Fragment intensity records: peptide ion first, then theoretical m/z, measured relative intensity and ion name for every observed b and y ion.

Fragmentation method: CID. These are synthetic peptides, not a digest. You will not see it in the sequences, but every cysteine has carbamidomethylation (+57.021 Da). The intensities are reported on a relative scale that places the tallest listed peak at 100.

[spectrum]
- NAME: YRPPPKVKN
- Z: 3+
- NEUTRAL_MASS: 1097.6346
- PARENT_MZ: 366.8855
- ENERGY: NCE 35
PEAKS
[133.061, 18] = y1
[209.116, 9] = b3^2+
[244.663, 45] = y4^2+
[257.642, 82] = b4^2+
[261.156, 14] = y2
[293.190, 9] = y5^2+
[306.169, 27] = b5^2+
[320.172, 100] = b2
[341.716, 23] = y6^2+
[360.224, 55] = y3
[390.242, 68] = y7^2+
[417.224, 86] = b3
[419.750, 18] = b7^2+
[468.293, 14] = y8^2+
[483.798, 73] = b8^2+
[488.319, 55] = y4
[514.277, 9] = b4
[585.372, 45] = y5
[739.425, 14] = b6
[838.493, 14] = b7

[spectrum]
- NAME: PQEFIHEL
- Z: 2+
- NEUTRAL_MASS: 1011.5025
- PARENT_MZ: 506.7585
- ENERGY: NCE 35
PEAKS
[226.119, 26] = b2
[261.145, 4] = y2
[329.682, 1] = y5^2+
[355.161, 16] = b3
[376.690, 40] = b6^2+
[398.203, 29] = y3
[441.211, 100] = b7^2+
[458.232, 4] = y7^2+
[511.287, 1] = y4
[615.314, 16] = b5
[658.356, 17] = y5
[752.373, 29] = b6
[787.398, 48] = y6
[881.415, 4] = b7
[915.457, 6] = y7

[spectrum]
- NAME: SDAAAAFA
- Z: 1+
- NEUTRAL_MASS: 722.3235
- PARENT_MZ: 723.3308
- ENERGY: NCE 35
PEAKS
[345.140, 2] = b4
[379.198, 1] = y4
[416.178, 8] = b5
[450.235, 1] = y5
[487.215, 39] = b6
[521.272, 1] = y6
[634.283, 100] = b7

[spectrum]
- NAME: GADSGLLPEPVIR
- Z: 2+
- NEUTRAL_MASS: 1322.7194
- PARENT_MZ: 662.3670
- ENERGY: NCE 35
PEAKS
[484.324, 6] = y4
[501.230, 11] = b6
[613.367, 2] = y5
[614.314, 59] = b7
[710.420, 100] = y6
[711.367, 30] = b8
[823.504, 23] = y7
[840.410, 4] = b9
[936.588, 3] = y8
[937.463, 1] = b10
[993.609, 2] = y9
[1149.615, 1] = b12

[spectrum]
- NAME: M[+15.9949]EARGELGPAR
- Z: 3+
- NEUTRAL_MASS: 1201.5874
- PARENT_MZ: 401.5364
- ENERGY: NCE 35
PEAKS
[172.108, 20] = y3^2+
[175.119, 20] = y1
[200.619, 27] = y4^2+
[246.156, 13] = y2
[257.161, 20] = y5^2+
[277.085, 13] = b2
[343.209, 67] = y3
[345.647, 33] = b6^2+
[428.243, 13] = y8^2+
[430.700, 20] = b8^2+
[463.762, 100] = y9^2+
[479.227, 27] = b9^2+
[513.314, 27] = y5
[514.745, 7] = b10^2+
[528.283, 47] = y10^2+
[690.288, 20] = b6

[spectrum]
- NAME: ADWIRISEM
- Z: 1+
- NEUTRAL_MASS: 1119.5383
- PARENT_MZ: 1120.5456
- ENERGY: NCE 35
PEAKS
[486.235, 1] = b4
[642.336, 4] = b5
[748.402, 1] = y6
[755.420, 1] = b6
[842.452, 3] = b7
[934.482, 100] = y7
[971.495, 13] = b8

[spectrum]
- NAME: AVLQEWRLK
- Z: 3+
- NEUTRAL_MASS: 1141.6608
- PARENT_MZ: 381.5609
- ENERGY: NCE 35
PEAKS
[171.113, 7] = b2
[301.692, 1] = y4^2+
[430.243, 4] = y6^2+
[486.785, 100] = y7^2+
[536.319, 2] = y8^2+

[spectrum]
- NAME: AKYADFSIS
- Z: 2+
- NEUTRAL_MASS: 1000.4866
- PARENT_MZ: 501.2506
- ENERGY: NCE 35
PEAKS
[200.139, 16] = b2
[219.134, 7] = y2
[275.137, 1] = b5^2+
[306.166, 11] = y3
[348.671, 2] = b6^2+
[363.203, 6] = b3
[392.187, 11] = b7^2+
[434.240, 91] = b4
[448.729, 87] = b8^2+
[453.234, 86] = y4
[465.732, 13] = y8^2+
[549.267, 34] = b5
[568.261, 24] = y5
[639.298, 48] = y6
[696.335, 41] = b6
[783.367, 39] = b7
[802.362, 51] = y7
[896.451, 100] = b8
[930.457, 1] = y8

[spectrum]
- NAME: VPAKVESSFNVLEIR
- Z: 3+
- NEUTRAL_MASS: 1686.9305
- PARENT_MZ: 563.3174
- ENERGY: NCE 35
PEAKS
[265.668, 1] = y4^2+
[288.203, 7] = y2
[315.203, 2] = y5^2+
[372.224, 3] = y6^2+
[396.261, 1] = b4
[399.721, 1] = b8^2+
[417.246, 17] = y3
[445.758, 3] = y7^2+
[473.256, 7] = b9^2+
[495.329, 1] = b5
[530.330, 100] = y4
[579.811, 27] = b11^2+
[624.372, 3] = b6
[629.398, 12] = y5
[636.353, 8] = b12^2+
[700.875, 7] = b13^2+
[711.404, 2] = b7
[743.441, 14] = y6
[746.412, 5] = y13^2+
[757.417, 1] = b14^2+
[794.938, 14] = y14^2+
[798.436, 3] = b8
[890.509, 1] = y7
[945.504, 5] = b9
[1059.547, 3] = b10